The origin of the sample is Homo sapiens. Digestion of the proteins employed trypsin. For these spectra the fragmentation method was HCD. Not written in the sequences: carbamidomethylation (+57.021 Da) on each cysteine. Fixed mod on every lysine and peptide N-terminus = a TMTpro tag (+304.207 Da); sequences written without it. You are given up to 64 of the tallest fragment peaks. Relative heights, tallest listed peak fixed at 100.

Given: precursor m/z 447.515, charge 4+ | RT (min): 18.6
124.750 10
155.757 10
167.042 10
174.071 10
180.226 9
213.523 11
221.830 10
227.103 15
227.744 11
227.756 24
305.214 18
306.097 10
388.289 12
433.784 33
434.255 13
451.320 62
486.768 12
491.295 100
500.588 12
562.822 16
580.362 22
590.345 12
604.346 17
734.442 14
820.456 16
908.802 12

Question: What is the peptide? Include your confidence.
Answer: EKDPEEK (confidence 98%)

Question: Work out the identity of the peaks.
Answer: 491.295 -> b3(2+), 451.320 -> y1, 433.784 -> b2(2+), 580.362 -> y2, 305.214 -> cleaved tag, 604.346 -> b5(2+), 227.103 -> internal PE, 434.255 -> b1

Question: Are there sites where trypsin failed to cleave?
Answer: missed=1; after K2.

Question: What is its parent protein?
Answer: Histone deacetylase 1 (HDAC1, Q13547), residues 450 to 456.

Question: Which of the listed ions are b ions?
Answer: b1, b2, b3 and b5.